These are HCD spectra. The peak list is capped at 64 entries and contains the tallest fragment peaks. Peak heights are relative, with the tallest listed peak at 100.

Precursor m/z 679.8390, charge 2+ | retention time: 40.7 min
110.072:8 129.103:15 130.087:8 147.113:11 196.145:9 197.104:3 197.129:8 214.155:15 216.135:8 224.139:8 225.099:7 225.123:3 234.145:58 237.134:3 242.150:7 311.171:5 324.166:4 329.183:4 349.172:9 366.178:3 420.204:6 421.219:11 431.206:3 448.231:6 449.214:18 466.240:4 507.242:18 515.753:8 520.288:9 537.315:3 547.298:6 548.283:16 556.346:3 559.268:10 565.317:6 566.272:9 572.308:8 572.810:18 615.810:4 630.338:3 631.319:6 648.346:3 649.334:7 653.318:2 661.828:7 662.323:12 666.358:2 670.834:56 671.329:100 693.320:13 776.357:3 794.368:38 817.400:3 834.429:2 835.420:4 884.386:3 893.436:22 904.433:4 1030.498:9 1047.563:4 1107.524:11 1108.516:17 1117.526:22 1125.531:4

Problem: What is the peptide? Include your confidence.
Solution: QLSHVTWSADSK 99%

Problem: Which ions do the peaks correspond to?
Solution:
* 110.072 = Imm-H
* 129.103 = y1-H2O
* 130.087 = y1-NH3
* 147.113 = y1
* 197.104 = internal-SH-CO
* 214.155 = a2
* 216.135 = y2-H2O
* 224.139 = b2-H2O
* 225.099 = internal-SH
* 225.123 = b2-NH3
* 234.145 = y2
* 237.134 = internal-HV
* 242.150 = b2
* 311.171 = b3-H2O
* 324.166 = internal-SHV
* 329.183 = b3
* 349.172 = y3
* 448.231 = b4-H2O
* 449.214 = b4-NH3
* 466.240 = b4
* 507.242 = y5
* 515.753 = y9^2+
* 547.298 = b5-H2O
* 548.283 = b5-NH3
* 559.268 = y10^2+
* 615.810 = y11^2+
* 648.346 = b6-H2O
* 649.334 = b6-NH3
* 666.358 = b6
* 670.834 = precursor-H2O^2+
* 671.329 = precursor-NH3^2+
* 693.320 = y6
* 776.357 = y7-H2O
* 794.368 = y7
* 834.429 = b7-H2O
* 893.436 = y8
* 1030.498 = y9
* 1107.524 = b10-H2O
* 1108.516 = b10-NH3
* 1117.526 = y10
* 1125.531 = b10

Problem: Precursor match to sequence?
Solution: The expected m/z is 679.8386, making the error +0.6 ppm.

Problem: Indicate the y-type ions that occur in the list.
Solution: y1, y2, y3, y5, y6, y7, y8, y9, y10 and y11.

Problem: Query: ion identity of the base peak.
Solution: m/z 671.329 is assigned as precursor-NH3^2+, that is, the whole peptide after loss of ammonia.